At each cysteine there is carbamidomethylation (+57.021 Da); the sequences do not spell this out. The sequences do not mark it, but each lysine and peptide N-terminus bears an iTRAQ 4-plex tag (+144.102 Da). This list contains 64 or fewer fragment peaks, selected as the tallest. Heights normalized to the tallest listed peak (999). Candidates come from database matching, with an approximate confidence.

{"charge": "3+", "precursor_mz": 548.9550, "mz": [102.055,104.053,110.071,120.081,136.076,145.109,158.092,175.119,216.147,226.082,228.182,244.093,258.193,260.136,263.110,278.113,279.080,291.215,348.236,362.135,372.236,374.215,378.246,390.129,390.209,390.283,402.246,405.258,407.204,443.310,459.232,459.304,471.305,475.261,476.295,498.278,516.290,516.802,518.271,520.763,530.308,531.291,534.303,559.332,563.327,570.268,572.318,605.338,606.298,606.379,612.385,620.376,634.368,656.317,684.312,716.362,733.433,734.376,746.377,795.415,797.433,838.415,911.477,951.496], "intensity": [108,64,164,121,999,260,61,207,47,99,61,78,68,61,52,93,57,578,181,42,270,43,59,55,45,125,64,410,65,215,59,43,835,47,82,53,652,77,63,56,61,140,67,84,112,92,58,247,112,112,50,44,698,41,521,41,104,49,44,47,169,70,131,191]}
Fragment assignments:
y1 291.22
y2 348.24
y3 405.26
y4 534.30
y5 605.34
y6 734.38
b1 258.19
b2 372.24
b3 471.31
b4 634.37
b5 797.43
b6 911.48
y4-H2O 516.29
a3 443.31
int. NE-H2O 226.08
int. NE 244.09
int. YN 278.11
immonium E 102.06
immonium Y 136.08
intact tag 145.11
Sequences that fit: {"INVYYNEAT[+27.9949]GGK": "90%"}
Chemical formula: C68[13C]6H113N17[15N]2O23
Theoretical neutral mass: 1643.8399 Da
Cleavages seen: 11 of 11
Protein: Tubulin beta-4B chain (Tubb4b, P68372)
Protein's organism: Mus musculus

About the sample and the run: Organism(s): Mus musculus. Sample details: material: sperm; itraq mix: Cmtm4 knockout and wild type. The digestion used trypsin. The data come from Q Exactive.